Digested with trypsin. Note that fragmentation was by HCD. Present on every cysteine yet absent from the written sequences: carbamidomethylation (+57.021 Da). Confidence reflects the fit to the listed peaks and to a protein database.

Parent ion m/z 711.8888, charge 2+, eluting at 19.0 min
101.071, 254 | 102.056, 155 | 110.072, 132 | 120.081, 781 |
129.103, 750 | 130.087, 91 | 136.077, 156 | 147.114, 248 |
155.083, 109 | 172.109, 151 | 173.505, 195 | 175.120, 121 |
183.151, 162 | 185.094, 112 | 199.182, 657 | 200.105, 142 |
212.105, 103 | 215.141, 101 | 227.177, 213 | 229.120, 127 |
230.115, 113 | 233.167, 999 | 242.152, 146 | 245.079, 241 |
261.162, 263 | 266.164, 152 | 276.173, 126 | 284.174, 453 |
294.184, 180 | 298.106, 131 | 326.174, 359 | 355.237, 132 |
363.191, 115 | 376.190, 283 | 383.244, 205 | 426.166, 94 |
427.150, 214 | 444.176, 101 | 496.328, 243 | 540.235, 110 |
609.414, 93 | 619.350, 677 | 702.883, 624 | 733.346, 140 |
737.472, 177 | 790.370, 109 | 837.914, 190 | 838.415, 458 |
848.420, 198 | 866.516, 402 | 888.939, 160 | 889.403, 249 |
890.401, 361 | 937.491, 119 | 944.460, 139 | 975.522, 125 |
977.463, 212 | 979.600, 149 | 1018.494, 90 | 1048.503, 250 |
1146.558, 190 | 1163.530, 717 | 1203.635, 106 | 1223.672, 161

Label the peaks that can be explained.
| m/z | ion |
|---|---|
| 147.11 | y1 |
| 284.17 | y2 |
| 383.24 | y3 |
| 496.33 | y4 |
| 609.41 | y5 |
| 737.47 | y6 |
| 866.52 | y7 |
| 979.60 | y8 |
| 1223.67 | y10 |
| 200.11 | b2 |
| 444.18 | b4 |
| 129.10 | y1-H2O |
| 130.09 | y1-NH3 |
| 266.16 | y2-H2O |
| 298.11 | b3-NH3 |
| 426.17 | b4-H2O |
| 427.15 | b4-NH3 |
| 540.24 | b5-NH3 |
| 101.07 | a1 |
| 172.11 | a2 |
| 702.88 | prec-H2O^2+ |
| 355.24 | int(QIL) |
| 102.06 | immonium E |
| 110.07 | immonium H |

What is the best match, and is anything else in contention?
QADEIEQILVHK
ID confidence: near certain, 99%
Probable second peptide in the scan: FLDAENDPEVFK [z=2] - b2 261.16, y2 294.18, b3 376.19, y5 619.35, y7 848.42, y8 977.46, y9 1048.50, y10 1163.53